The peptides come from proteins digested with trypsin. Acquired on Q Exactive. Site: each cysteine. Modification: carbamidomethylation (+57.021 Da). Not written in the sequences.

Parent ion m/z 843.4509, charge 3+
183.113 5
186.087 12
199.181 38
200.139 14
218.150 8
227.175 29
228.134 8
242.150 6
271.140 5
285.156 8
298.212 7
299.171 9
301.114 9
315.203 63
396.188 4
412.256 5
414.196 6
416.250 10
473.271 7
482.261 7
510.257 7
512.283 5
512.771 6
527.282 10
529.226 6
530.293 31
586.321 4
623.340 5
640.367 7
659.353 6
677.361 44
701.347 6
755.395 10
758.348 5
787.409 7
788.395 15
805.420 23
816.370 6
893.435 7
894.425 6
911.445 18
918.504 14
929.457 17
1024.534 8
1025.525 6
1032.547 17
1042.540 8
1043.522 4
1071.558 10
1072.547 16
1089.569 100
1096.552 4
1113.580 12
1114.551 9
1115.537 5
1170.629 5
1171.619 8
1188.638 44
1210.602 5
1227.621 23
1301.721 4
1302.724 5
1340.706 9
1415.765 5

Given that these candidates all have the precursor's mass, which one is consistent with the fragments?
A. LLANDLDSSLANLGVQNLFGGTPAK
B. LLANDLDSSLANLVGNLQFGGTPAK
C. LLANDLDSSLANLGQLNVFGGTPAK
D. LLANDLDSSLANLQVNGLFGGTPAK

It's B: LLANDLDSSLANLVGNLQFGGTPAK.

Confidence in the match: near certain
Peak assignments: y2 = 218.150, y3 = 315.203, y4 = 416.250, y5 = 473.271, y6 = 530.293, y7 = 677.361, y8 = 805.420, y9 = 918.504, y10 = 1032.547, y11 = 1089.569, y12 = 1188.638, y13 = 1301.721, y14 = 1415.765, b2 = 227.175, b3 = 298.212, b4 = 412.256, b5 = 527.282, b6 = 640.367, b7 = 755.395, b9 = 929.457, b10 = 1042.540, b11 = 1113.580, b12 = 1227.621, b13 = 1340.706, y2-H2O = 200.139, y5-H2O^2 = 228.134, y6-H2O = 512.283, y7-H2O = 659.353, y8-H2O = 787.409, y8-NH3 = 788.395, y11-H2O = 1071.558, y11-NH3 = 1072.547, y12-H2O = 1170.629, y12-NH3 = 1171.619, b5-NH3 = 510.257, b6-NH3 = 623.340, b9-H2O = 911.445, b10-H2O = 1024.534, b11-NH3 = 1096.552, b12-NH3 = 1210.602, a2 = 199.181, int AN = 186.087, int LQ = 242.150, int VGN = 271.140, int GNL = 285.156, int LAN = 299.171, int AND = 301.114, int LAND = 414.196, y13 M+1 = 1302.724